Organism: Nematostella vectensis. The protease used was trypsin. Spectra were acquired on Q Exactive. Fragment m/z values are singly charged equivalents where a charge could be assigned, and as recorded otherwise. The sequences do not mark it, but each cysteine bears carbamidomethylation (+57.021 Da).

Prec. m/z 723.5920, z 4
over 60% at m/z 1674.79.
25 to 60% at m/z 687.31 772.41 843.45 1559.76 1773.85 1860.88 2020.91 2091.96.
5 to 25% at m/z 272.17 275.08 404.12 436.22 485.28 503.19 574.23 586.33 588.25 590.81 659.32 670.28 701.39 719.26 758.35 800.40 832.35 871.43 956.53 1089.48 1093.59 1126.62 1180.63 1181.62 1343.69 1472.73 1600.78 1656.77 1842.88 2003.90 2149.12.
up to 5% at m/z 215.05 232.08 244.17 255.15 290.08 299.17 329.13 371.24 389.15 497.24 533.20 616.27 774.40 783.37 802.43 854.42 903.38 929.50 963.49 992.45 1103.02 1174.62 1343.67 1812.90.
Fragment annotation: 232.08 is internal AC | 255.15 is y2-NH3 | 272.17 is y2 | 275.08 is internal NC | 290.08 is internal CE | 299.17 is b3 | 371.24 is y3 | 389.15 is internal CEV | 404.12 is internal NCE | 485.28 is y4 | 503.19 is internal NCEV | 586.33 is y5 | 588.25 is b5 | 590.81 is y10(2+) | 659.32 is a6 | 670.28 is b6-NH3 | 687.31 is b6 | 772.41 is y6 | 783.37 is b7-NH3 | 800.40 is b7 | 843.45 is y7 | 871.43 is b8 | 956.53 is y8 | 1093.59 is y9 | 1103.02 is y19(2+) | 1343.69 is y11 | 1472.73 is y12 | 1559.76 is y13 | 1656.77 is y14-H2O | 1674.79 is y14 | 1773.85 is y15 | 1842.88 is y16-H2O | 1860.88 is y16 | 2003.90 is y17-NH3 | 2020.91 is y17 | 2091.96 is y18
Top candidate: AINCEVIACSVDSEYSHLAWTNVPR
Probability correct: 0.99
Not ruled out: none found
Modifications: only the fixed ones; Matched intensity: 81%; Backbone bonds with an ion: 20 of 24; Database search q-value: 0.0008; Species: Nematostella vectensis; Measured neutral mass: 2890.339 Da; Residues whose order the peaks leave open: A1-N3, C4-E5, P24-R25